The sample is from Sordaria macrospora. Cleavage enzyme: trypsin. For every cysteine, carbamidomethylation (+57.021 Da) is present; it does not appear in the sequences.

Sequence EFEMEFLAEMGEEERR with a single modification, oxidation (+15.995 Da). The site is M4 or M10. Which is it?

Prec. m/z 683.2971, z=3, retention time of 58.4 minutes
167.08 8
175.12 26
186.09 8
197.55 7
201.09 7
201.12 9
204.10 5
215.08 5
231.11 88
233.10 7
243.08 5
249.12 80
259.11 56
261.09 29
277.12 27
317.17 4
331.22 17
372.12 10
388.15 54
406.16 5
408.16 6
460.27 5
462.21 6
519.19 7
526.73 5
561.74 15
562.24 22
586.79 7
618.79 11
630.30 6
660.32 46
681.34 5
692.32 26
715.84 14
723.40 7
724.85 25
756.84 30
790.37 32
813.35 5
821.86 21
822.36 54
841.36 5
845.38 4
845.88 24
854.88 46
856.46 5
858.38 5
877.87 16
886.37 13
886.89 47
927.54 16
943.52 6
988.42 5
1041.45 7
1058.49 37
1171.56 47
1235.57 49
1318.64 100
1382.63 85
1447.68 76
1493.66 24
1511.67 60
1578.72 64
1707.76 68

Site: M10. Peptide: EFEMEFLAEM(ox)GEEERR. The site that agrees with y10 at 1235.57, y11 at 1382.63 and y12 at 1511.67 is M10 and not M4.

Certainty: 99%
Peak identities:
y1: 175.12
y2: 331.22
y3: 460.27
y9^2+: 561.74
y10: 1235.57
y11: 1382.63
y12: 1511.67
y13^2+: 821.86
y14^2+: 886.37
b2: 277.12
b3: 406.16
y9-64: 1058.49
y10-64: 1171.56
y11-64: 1318.64
y12-64: 1447.68
y12-18: 1493.66
y13-64: 1578.72
y13-17^2+: 813.35
y14-64: 1707.76
y14-17^2+: 877.87
b2-18: 259.11
b3-18: 388.15
b4-18: 519.19
a2: 249.12
int. FEM: 408.16